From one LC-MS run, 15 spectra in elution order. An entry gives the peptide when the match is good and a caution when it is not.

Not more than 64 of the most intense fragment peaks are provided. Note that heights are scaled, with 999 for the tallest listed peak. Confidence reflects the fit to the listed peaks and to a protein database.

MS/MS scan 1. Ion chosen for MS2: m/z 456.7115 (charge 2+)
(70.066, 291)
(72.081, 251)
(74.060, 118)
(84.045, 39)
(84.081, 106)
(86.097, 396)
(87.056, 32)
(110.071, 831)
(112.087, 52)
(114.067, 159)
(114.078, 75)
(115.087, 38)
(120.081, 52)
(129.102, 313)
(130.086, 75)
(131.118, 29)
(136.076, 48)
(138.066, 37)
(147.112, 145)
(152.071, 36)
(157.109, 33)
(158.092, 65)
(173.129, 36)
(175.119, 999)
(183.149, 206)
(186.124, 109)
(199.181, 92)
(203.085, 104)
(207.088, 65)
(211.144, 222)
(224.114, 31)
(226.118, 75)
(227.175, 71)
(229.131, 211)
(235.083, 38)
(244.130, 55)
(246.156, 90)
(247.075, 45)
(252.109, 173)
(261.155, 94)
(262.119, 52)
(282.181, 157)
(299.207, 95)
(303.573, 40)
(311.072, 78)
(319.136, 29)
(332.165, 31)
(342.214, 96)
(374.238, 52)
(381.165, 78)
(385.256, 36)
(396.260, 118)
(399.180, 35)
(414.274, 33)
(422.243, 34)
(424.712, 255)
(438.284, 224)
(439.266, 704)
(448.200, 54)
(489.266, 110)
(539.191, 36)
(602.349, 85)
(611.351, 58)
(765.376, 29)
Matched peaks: 147.112 (y1), 261.155 (y2), 374.238 (y3), 489.266 (y4), 602.349 (y5), 765.376 (y6), 311.072 (b2), 129.102 (y1-H2O), 130.086 (y1-NH3), 244.130 (y2-NH3), 247.075 (b2-CH4SO), 424.712 (prec-CH4SO++), 448.200 (prec-NH3++), 84.081 (immonium K-NH3), 86.097 (immonium L/I), 87.056 (immonium N)
Peptide call: M(ox)M(diox)LDLNK (tentative)

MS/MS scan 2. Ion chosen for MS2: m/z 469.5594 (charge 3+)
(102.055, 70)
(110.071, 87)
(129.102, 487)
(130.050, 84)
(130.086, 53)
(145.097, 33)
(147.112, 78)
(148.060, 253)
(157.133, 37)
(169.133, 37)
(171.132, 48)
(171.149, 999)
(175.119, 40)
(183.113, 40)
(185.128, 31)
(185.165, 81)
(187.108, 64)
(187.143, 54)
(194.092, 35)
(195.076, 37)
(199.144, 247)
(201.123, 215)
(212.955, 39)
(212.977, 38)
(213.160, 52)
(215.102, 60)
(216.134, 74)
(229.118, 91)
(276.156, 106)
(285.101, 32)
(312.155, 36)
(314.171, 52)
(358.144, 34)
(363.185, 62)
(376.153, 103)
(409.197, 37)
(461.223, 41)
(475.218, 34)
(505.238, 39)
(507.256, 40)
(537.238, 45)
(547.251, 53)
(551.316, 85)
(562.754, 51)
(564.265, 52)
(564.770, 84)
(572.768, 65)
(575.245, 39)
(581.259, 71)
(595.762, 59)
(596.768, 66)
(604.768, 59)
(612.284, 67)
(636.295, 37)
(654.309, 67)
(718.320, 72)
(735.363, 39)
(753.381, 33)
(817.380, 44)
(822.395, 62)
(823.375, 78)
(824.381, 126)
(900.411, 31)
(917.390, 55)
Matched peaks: 148.060 (y1), 276.156 (y2), 363.185 (y3), 581.259 (y5), 718.320 (y6), 817.380 (y7), 409.197 (y7++), 547.251 (y9++), 604.768 (y10++), 199.144 (b2), 314.171 (b3), 130.050 (y1-H2O), 572.768 (y10-CH4SO++), 595.762 (y10-H2O++), 171.149 (a2), 187.108 (VD-CO internal), 201.123 (DL-CO internal), 215.102 (VD internal), 216.134 (SK internal), 229.118 (DL internal), 285.101 (HM(ox) internal), 102.055 (immonium E), 110.071 (immonium H)
Peptide call: VVDLM(diox)VHM(ox)ASKE (fairly confident)

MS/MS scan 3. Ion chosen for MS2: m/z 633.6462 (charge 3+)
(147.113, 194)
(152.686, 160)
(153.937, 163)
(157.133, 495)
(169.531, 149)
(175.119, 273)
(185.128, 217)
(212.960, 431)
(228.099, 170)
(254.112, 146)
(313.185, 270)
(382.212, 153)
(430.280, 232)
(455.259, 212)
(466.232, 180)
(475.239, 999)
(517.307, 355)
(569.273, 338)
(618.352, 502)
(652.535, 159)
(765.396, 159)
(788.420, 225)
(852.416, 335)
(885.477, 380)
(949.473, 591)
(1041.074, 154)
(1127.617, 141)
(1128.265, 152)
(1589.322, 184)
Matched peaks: none made
Peptide call: unassigned

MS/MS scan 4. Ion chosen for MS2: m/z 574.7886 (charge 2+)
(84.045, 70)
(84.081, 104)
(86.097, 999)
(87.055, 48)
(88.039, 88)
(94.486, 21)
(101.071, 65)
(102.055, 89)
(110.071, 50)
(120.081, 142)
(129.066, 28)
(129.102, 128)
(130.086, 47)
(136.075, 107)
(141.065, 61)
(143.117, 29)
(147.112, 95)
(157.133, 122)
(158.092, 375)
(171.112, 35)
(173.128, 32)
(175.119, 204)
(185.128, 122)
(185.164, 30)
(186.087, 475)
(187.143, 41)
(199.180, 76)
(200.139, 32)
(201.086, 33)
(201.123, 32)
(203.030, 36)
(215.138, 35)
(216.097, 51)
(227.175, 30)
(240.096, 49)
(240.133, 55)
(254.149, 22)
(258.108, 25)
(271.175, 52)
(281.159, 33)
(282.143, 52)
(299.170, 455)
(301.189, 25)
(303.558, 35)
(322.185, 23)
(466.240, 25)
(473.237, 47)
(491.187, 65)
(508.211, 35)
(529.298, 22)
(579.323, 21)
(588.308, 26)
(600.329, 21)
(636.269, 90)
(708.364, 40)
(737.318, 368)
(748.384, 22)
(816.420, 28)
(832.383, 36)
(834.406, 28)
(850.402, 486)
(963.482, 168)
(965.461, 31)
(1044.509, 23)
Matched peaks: 175.119 (y1), 508.211 (y3), 636.269 (y4), 737.318 (y5), 850.402 (y6), 963.482 (y7), 186.087 (b2), 299.170 (b3), 491.187 (y3-NH3), 832.383 (y6-H2O), 473.237 (y7-H2O++), 281.159 (b3-H2O), 282.143 (b3-NH3), 87.055 (a1), 158.092 (a2), 271.175 (a3), 157.133 (AI-CO internal), 185.128 (AI internal), 187.143 (LT-CO internal), 199.180 (IL-CO internal), 215.138 (LT internal), 227.175 (IL internal), 84.045 (immonium Q-NH3), 86.097 (immonium L/I), 88.039 (immonium D), 101.071 (immonium Q)
Peptide call: NAILTQW(diox)DR (fairly confident)

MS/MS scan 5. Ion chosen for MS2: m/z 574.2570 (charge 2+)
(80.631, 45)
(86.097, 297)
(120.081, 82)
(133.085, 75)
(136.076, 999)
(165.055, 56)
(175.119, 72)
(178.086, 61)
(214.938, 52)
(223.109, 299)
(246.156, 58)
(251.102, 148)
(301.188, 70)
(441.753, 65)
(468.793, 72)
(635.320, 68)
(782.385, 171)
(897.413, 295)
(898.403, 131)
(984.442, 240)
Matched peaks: 175.119 (y1), 635.320 (y4), 782.385 (y5), 897.413 (y6), 984.442 (y7), 251.102 (b2), 223.109 (a2), 86.097 (immonium L/I), 120.081 (immonium F), 136.076 (immonium Y)
Peptide call: YSDFEW(diox)LR (fairly confident)

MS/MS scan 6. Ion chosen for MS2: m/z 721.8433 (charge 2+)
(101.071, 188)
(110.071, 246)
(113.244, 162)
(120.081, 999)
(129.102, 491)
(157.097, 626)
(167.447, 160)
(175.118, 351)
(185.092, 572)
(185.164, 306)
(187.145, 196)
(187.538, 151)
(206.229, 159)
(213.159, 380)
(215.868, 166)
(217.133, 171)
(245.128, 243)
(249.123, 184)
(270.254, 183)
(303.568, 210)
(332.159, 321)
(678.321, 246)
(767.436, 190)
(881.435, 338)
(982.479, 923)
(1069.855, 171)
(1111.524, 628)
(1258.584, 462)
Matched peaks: 175.118 (y1), 881.435 (y7), 982.479 (y8), 1111.524 (y9), 1258.584 (y10), 678.321 (y11++), 185.092 (b2), 332.159 (b3), 157.097 (a2), 217.133 (PF-CO internal), 245.128 (PF internal), 120.081 (immonium F)
Peptide call: SPFETDM(diox)LTLTR (fairly confident)

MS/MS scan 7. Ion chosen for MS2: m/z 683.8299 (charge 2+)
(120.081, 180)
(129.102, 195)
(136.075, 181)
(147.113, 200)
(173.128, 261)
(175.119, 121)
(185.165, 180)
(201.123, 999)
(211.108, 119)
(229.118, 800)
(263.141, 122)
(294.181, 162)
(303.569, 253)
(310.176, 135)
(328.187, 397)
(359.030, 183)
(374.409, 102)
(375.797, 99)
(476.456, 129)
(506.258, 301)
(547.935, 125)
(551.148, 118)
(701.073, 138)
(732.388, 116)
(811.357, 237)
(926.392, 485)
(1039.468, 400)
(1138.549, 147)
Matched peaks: 147.113 (y1), 294.181 (y2), 506.258 (y4), 811.357 (y6), 926.392 (y7), 1039.468 (y8), 1138.549 (y9), 229.118 (b2), 328.187 (b3), 129.102 (y1-H2O), 211.108 (b2-H2O), 310.176 (b3-H2O), 201.123 (a2), 120.081 (immonium F)
Peptide call: EVVLDSW(diox)PDFK (fairly confident)

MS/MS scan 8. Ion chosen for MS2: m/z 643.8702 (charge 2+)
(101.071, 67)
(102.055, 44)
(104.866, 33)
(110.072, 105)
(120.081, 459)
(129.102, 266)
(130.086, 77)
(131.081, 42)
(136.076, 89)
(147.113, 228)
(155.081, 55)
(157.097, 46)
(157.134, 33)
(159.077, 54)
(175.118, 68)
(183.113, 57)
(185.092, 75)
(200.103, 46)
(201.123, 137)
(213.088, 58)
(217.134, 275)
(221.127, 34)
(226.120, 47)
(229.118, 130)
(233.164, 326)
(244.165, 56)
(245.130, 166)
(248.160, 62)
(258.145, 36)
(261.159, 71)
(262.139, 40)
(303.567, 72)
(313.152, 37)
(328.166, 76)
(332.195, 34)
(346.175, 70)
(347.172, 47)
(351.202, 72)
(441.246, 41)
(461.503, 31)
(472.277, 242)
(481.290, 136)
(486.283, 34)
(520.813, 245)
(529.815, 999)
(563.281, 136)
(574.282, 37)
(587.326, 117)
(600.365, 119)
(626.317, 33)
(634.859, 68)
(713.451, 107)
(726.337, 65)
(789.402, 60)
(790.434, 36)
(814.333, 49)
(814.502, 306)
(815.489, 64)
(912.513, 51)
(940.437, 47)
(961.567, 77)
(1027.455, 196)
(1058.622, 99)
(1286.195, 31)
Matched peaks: 147.113 (y1), 262.139 (y2), 472.277 (y4), 600.365 (y5), 713.451 (y6), 814.502 (y7), 961.567 (y8), 481.290 (y8++), 1058.622 (y9), 529.815 (y9++), 587.326 (y10++), 229.118 (b2), 574.282 (b5), 912.513 (b8), 129.102 (y1-H2O), 130.086 (y1-NH3), 520.813 (y9-H2O++), 201.123 (a2), 634.859 (prec-H2O++), 185.092 (DP-CO internal), 213.088 (DP internal), 217.134 (PF-CO internal), 245.130 (PF internal), 328.166 (PFT-H2O internal), 346.175 (PFT internal), 120.081 (immonium F)
Peptide call: LDPFTIKPLDK (confident)

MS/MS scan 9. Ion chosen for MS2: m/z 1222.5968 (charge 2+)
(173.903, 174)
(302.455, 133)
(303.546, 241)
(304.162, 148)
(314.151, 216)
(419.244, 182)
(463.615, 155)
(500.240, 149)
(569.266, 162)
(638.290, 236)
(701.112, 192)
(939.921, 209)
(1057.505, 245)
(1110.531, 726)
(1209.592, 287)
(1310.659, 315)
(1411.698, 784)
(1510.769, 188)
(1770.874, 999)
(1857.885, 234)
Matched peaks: 419.244 (y3), 1110.531 (y10), 1209.592 (y11), 1310.659 (y12), 1411.698 (y13), 1510.769 (y14), 1770.874 (y16), 1857.885 (y17), 314.151 (b3-H2O), 569.266 (b6-H2O), 304.162 (a3)
Peptide call: PSFPASSPYVTTVGGTSFQNPFR (fairly confident)

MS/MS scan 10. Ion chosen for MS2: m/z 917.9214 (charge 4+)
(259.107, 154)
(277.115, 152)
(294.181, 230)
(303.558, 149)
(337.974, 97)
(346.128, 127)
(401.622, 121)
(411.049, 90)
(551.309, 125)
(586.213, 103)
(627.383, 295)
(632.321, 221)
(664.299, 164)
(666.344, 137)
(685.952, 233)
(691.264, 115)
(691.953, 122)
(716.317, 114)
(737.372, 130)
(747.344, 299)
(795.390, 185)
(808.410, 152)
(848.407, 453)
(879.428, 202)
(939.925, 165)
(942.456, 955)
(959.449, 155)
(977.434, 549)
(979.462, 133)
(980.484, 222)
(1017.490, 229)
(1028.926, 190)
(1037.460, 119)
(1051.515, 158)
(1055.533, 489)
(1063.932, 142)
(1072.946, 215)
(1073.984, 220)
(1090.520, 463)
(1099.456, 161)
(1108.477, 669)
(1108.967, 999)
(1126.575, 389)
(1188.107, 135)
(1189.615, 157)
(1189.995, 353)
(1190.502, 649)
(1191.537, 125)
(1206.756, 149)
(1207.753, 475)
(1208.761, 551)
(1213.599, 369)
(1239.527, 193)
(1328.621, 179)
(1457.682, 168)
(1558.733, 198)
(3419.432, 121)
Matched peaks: 632.321 (y6), 747.344 (y7), 977.434 (y9), 1090.520 (y10), 691.953 (b20+++), 1072.946 (b21++), 1108.477 (b22++), 1189.995 (b23++), 1239.527 (b24++), 1063.932 (b21-H2O++), 1099.456 (b22-H2O++), 1190.502 (b23++ isotope)
Peptide call: FPTSLGGHGSDAMHTDPDYSAAYVVLETDAEDGLK at M+2 (fairly confident)

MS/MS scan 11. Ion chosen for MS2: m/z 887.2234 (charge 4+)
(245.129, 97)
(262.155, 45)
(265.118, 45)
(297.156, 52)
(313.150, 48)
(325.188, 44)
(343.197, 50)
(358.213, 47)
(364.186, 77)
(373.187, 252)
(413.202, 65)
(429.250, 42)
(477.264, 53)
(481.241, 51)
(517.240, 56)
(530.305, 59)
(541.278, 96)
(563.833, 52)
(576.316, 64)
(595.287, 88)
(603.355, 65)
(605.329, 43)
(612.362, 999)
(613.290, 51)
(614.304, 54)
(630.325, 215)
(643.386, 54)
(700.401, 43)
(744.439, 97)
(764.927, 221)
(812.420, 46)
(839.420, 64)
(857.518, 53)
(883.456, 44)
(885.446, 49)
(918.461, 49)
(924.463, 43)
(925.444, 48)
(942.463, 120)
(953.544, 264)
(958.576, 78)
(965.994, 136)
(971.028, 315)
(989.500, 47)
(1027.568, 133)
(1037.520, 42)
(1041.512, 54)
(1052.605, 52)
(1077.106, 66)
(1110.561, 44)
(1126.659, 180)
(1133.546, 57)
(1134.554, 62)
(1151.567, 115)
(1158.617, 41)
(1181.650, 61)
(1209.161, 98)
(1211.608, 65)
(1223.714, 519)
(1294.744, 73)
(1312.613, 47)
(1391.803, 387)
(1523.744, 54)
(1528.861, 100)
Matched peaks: 530.305 (y4), 643.386 (y5), 744.439 (y6), 857.518 (y7), 958.576 (y8), 1126.659 (y10), 563.833 (y10++), 1223.714 (y11), 612.362 (y11++), 1294.744 (y12), 1391.803 (y13), 517.240 (b5), 630.325 (b6), 942.463 (b10), 1110.561 (b12), 1211.608 (b13), 603.355 (y11-H2O++), 1158.617 (y22-NH3++), 1209.161 (y23-NH3++), 613.290 (b6-NH3), 924.463 (b10-H2O), 925.444 (b10-NH3), 245.129 (a3), 297.156 (QPA internal), 313.150 (TNP internal), 358.213 (PFL internal), 373.187 (PFQ internal), 481.241 (PSGAPA internal), 541.278 (PFQPA internal)
Peptide call: ASNPFLPSGAPATGPSITNPFQPAPPATLTLNQLR at M+2 (fairly confident)

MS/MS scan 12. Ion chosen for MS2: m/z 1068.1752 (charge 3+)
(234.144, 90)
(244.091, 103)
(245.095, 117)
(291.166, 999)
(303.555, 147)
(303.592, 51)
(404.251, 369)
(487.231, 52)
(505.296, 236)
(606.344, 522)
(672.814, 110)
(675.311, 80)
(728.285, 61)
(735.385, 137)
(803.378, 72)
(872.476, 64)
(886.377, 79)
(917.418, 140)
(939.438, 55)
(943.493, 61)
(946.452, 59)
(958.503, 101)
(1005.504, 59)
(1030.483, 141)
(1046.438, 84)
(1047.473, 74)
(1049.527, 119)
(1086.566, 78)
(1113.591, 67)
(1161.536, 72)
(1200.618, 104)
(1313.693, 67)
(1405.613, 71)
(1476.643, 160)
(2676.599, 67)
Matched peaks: 234.144 (y2), 291.166 (y3), 404.251 (y4), 505.296 (y5), 606.344 (y6), 735.385 (y7), 886.377 (y8), 1161.536 (y10), 1405.613 (y12), 1476.643 (y13), 1030.483 (y29+++), 958.503 (b9), 1086.566 (b11), 1200.618 (b12), 1313.693 (b13), 244.091 (NE internal), 245.095 (PM(ox) internal)
Peptide call: LGIPM(ox)SVLMGANIANEVADEKFC(triox)ETTIGSK (doubtful); or LGIPMSVLM(ox)GANIANEVADEKFC(triox)ETTIGSK (doubtful)

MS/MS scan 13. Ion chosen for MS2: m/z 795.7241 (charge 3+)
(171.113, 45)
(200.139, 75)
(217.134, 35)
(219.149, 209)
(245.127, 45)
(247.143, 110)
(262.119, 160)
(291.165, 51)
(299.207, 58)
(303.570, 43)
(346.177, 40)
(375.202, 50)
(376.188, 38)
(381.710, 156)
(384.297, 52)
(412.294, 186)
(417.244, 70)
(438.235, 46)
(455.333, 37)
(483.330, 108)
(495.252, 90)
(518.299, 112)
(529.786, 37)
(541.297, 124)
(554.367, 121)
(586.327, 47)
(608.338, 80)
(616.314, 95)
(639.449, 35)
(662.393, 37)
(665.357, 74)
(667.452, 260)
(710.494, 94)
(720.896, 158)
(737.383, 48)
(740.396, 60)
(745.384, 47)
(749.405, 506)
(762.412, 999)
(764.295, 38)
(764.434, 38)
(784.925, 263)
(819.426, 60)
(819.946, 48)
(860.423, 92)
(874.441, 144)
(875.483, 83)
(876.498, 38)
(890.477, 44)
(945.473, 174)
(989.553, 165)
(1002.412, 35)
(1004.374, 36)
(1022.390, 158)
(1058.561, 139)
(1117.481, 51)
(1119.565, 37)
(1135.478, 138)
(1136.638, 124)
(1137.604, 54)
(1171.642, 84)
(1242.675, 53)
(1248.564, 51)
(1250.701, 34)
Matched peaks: 417.244 (y4), 518.299 (y5), 665.357 (y6), 762.412 (y7), 381.710 (y7++), 875.483 (y8), 989.553 (y9), 247.143 (b2), 376.188 (b3), 764.295 (b7), 1022.390 (b9), 1135.478 (b10), 1248.564 (b11), 745.384 (y7-NH3), 1119.565 (y10-NH3), 1004.374 (b9-H2O), 1117.481 (b10-H2O), 219.149 (a2), 346.177 (PFT internal), 375.202 (LFN internal)
Peptide call: FVESDADEELLFNIPFTGNVK at M+1 (leaning); or FVESDADEELLFN(deam)IPFTGNVK (doubtful)

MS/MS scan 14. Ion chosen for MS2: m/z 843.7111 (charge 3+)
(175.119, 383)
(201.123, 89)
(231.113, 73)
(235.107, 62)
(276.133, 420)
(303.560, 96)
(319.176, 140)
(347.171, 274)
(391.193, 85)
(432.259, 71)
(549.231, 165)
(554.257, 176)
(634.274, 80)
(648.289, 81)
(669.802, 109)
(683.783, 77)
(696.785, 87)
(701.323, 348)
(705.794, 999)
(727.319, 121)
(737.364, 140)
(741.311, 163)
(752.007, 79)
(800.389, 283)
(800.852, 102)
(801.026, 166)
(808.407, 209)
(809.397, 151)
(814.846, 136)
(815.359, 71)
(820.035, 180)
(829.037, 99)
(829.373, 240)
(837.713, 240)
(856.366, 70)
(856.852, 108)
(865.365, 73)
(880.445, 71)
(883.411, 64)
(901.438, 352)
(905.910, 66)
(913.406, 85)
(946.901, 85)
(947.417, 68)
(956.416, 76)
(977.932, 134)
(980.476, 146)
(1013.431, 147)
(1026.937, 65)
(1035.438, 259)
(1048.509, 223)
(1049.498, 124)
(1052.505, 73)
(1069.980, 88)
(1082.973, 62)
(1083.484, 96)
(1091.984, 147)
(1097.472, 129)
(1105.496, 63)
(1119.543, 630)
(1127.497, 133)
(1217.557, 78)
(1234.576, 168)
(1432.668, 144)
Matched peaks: 175.119 (y1), 391.193 (y3), 554.257 (y4), 701.323 (y5), 800.389 (y6), 901.438 (y7), 1048.509 (y8), 1119.543 (y9), 1234.576 (y10), 1432.668 (y12), 977.932 (y17++), 1035.438 (y18++), 1091.984 (y19++), 1127.497 (y20++), 752.007 (y20+++), 801.026 (y21+++), 820.035 (y22+++), 276.133 (b3), 347.171 (b4), 1217.557 (y10-NH3), 1026.937 (y18-NH3++), 1082.973 (y19-H2O++), 319.176 (a4), 837.713 (prec-H2O+++), 201.123 (TV internal), 1083.484 (y19-H2O++ isotope)
Peptide call: AGFALDEGLANPTDAFTVFYSER with a calcium ion in place of two protons (+37.947 Da); the site is not settled (fairly confident)

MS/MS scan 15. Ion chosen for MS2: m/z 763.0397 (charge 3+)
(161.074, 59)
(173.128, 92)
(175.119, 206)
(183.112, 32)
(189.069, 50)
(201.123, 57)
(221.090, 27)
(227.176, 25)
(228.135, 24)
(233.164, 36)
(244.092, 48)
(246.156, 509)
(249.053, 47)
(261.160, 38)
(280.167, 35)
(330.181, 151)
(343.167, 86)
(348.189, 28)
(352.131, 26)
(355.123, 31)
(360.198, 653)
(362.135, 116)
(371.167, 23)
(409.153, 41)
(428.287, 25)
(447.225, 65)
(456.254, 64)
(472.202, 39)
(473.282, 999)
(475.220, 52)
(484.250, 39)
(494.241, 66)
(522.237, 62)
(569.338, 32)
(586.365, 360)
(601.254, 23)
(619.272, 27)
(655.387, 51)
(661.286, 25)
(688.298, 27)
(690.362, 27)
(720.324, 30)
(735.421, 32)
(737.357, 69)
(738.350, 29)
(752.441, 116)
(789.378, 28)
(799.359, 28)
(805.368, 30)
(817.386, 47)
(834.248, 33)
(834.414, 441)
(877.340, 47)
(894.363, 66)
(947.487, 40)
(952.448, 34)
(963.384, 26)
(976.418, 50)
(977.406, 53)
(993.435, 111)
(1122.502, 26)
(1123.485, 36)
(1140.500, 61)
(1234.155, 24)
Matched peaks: 175.119 (y1), 246.156 (y2), 360.198 (y3), 473.282 (y4), 586.365 (y5), 737.357 (y6), 834.414 (y7), 947.487 (y8), 189.069 (b2), 352.131 (b3), 409.153 (b4), 522.237 (b5), 894.363 (b8), 993.435 (b9), 1140.500 (b10), 456.254 (y4-NH3), 569.338 (y5-NH3), 817.386 (y7-NH3), 877.340 (b8-NH3), 161.074 (a2), 494.241 (a5), 173.128 (LS-CO internal), 183.112 (LS-H2O internal), 201.123 (LS internal), 221.090 (YG internal), 227.176 (IL internal), 228.135 (LN internal), 233.164 (FL-CO internal), 244.092 (EN internal), 249.053 (PC(triox) internal), 261.160 (FL internal), 330.181 (FLS-H2O internal), 348.189 (FLS internal), 362.135 (LPC(triox) internal), 472.202 (ENEV internal), 475.220 (LPC(triox)I internal)
Peptide call: GMYGIENEVFLSLPC(triox)ILNAR (fairly confident)

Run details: Derived from Bos taurus. Sample details: strain: German Holstein; material: kidney cortex and medulla; medium: total mixed ration, 15% crude protein. The proteins underwent trypsin digestion. Measured on Q Exactive HF.